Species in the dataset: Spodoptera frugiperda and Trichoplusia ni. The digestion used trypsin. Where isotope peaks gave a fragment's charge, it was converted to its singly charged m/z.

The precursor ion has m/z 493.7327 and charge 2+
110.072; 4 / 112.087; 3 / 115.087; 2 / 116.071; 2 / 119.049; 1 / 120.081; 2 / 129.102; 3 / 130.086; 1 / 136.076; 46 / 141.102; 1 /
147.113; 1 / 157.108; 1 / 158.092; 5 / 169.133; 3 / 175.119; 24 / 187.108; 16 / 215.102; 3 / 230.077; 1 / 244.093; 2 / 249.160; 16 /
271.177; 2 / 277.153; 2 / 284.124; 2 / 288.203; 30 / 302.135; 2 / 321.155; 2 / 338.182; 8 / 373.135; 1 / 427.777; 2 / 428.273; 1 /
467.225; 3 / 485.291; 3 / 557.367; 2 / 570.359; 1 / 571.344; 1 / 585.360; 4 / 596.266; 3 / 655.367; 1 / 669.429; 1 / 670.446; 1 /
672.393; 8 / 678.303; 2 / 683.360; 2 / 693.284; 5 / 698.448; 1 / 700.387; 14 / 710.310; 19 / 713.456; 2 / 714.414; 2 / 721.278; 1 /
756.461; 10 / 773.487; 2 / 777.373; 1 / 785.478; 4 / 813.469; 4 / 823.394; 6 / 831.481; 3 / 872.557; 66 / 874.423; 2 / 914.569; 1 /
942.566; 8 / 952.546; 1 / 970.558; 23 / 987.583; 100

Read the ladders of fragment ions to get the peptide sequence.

Neutral mass 985.451 Da (precursor m/z 493.7327, 2+).

y series from the C-terminal end, starting value H2O + H+ (19.018):
y1 175.119: +156.101 = R
y2 338.182: +163.063 = Y
y3 467.225: +129.043 = E
y4 596.266: +129.041 = E
y5 710.310: +114.044 = N
y6 823.394: +113.084 = L/I
Intact peptide (MH+) less the final y ion: 163.06 = Y

The peptide in the match is YLNEEYR, at 985.451 Da by calculation. Note that the steps do not separate L from I.

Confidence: 99%
Peak identities:
| m/z | ion |
|---|---|
| 112.087 | imm R-NH3 |
| 136.076 | imm Y |
| 157.108 | y1-H2O |
| 158.092 | y1-NH3 |
| 175.119 | y1 |
| 249.160 | a2 |
| 277.153 | b2 |
| 321.155 | y2-NH3 |
| 338.182 | y2 |
| 373.135 | internal NEE |
| 467.225 | y3 |
| 596.266 | y4 |
| 693.284 | y5-NH3 |
| 710.310 | y5 |
| 823.394 | y6 |